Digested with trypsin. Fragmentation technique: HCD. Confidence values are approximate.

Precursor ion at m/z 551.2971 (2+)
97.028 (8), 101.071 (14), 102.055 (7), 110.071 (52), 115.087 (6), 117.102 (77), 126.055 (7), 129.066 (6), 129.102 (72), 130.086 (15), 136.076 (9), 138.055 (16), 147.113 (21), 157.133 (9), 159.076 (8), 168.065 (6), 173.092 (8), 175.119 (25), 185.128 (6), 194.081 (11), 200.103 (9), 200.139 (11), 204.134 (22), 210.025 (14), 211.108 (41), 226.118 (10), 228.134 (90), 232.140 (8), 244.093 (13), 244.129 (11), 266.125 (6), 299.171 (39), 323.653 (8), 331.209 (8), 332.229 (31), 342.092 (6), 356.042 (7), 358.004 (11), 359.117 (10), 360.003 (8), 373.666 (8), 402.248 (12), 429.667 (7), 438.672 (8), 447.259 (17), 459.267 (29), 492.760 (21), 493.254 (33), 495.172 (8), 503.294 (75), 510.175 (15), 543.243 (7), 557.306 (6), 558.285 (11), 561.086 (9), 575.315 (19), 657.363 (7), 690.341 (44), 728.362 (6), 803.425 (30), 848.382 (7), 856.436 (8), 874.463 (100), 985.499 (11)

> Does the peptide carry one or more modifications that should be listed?
Negative.

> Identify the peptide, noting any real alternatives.
VQAIDQDKGK
ID confidence: very high, 99%

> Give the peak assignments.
[(874.463, "y8+"), (228.134, "b2+"), (129.102, "y1-H2O+"), (690.341, "y6+"), (211.108, "b2-NH3+"), (299.171, "b3+"), (493.254, "y9-NH3++"), (332.229, "y3+"), (803.425, "y7+"), (204.134, "y2+"), (147.113, "y1+"), (492.760, "y9-H2O++"), (575.315, "y5+"), (447.259, "y4+"), (130.086, "y1-NH3+"), (101.071, "Imm-Q"), (244.093, "DQ internal"), (985.499, "y9-NH3+"), (244.129, "DK internal"), (200.139, "a2+"), (558.285, "y5-NH3+"), (359.117, "DQD internal"), (200.103, "QA internal"), (157.133, "AI-CO internal"), (557.306, "y5-H2O+"), (185.128, "AI internal")]